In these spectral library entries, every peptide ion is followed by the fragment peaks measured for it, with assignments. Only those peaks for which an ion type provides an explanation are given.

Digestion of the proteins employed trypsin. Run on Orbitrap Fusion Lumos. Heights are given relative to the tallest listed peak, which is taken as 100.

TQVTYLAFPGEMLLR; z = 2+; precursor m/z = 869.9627
120.080:2.8 <imm F>
136.075:9.9 <imm Y>
175.118:12.6 <y1+>
201.122:5.4 <int(VT)>
202.118:4.7 <a2+>
230.113:76.2 <b2+>
237.122:6.2 <int(TY-CO)>
265.118:6.5 <int(TY)>
277.155:4.2 <int(YL)>
284.123:4.7 <int(PGE)>
311.172:4.3 <b3-H2O+>
329.181:15.1 <b3+>
378.202:5.2 <int(TYL)>
412.219:11.7 <b4-H2O+>
415.167:3.6 <int(PGEM)>
430.228:10.8 <b4+>
528.248:5.1 <int(PGEML)>
532.328:8.8 <y4+>
798.419:8.5 <y7-NH3+>
815.442:95.7 <y7+>
945.485:6.0 <y8-NH3+>
962.512:68.8 <y8+>
1033.549:100.0 <y9+>
1146.631:63.6 <y10+>
1309.697:40.9 <y11+>
1410.743:53.8 <y12+>
1509.805:19.7 <y13+>
Est. probability: 99%

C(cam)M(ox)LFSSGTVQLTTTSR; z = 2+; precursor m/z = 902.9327
133.043:10.9 <a1+>
175.119:8.6 <y1+>
244.074:13.1 <b2-CH4SO+>
308.072:100.0 <b2+>
329.181:10.8 <int(TVQ)>
357.160:19.1 <b3-CH4SO+>
421.156:52.3 <b3+>
442.265:9.6 <int(TVQL)>
464.246:11.3 <y4+>
565.291:20.4 <y5+>
678.379:12.0 <y6+>
806.432:20.2 <y7+>
905.500:18.7 <y8+>
1006.543:10.3 <y9+>
1063.567:41.5 <y10+>
1150.599:30.7 <y11+>
1237.637:94.1 <y12+>
1384.702:59.2 <y13+>
1497.795:43.5 <y14+>
Est. probability: 99%

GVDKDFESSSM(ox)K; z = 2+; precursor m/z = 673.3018
129.102:100.0 <a2+>
130.086:7.8 <y1-NH3+>
147.112:23.0 <y1+>
157.097:14.4 <b2+>
230.151:6.2 <y2-CH4SO+>
244.129:26.4 <a3+>
272.125:9.5 <b3+>
294.148:7.6 <y2+>
317.183:5.1 <y3-CH4SO+>
343.197:15.2 <int(VDK)>
359.157:8.0 <int(DKD)>
381.179:5.3 <y3+>
400.220:6.9 <b4+>
404.213:3.5 <y4-CH4SO+>
468.207:4.6 <y4+>
497.234:9.0 <b5-H2O+>
515.244:12.5 <b5+>
555.246:12.1 <y5+>
620.294:6.5 <y6-CH4SO+>
662.314:6.7 <b6+>
684.295:11.4 <y6+>
791.361:7.4 <b7+>
831.360:21.1 <y7+>
882.381:52.6 <y8-CH4SO+>
946.383:18.9 <y8+>
947.400:7.1 <b9-H2O+>
1010.475:18.1 <y9-CH4SO+>
1074.486:14.2 <y9+>
1125.508:18.9 <y10-CH4SO+>
1189.516:24.7 <y10+>
Est. probability: 99%

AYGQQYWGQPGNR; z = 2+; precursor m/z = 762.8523
101.071:8.3 <imm Q>
112.087:5.1 <imm R-NH3>
136.075:25.9 <imm Y>
158.092:11.7 <y1-NH3+>
159.092:4.6 <imm W>
175.119:84.0 <y1+>
186.087:12.2 <int(GQ)>
207.112:36.7 <a2+>
235.107:23.3 <b2+>
269.125:3.5 <int(PGN)>
292.128:8.3 <b3+>
314.147:11.9 <int(GQQ)>
349.151:7.3 <int(YGQ)>
402.177:3.8 <b4-H2O+>
420.187:7.6 <b4+>
426.210:23.3 <y4-NH3+>
443.235:100.0 <y4+>
477.208:5.6 <int(YGQQ)>
531.221:5.3 <b5-NH3+>
548.248:5.1 <b5+>
571.294:7.1 <y5+>
611.286:3.5 <y6-NH3+>
628.314:79.6 <y6+>
694.279:3.3 <b6-NH3+>
711.313:3.8 <b6+>
797.371:4.7 <y7-NH3+>
814.393:89.1 <y7+>
977.456:88.2 <y8+>
1088.485:18.0 <y9-NH3+>
1105.517:47.4 <y9+>
1290.590:12.0 <y11+>
Est. probability: 99%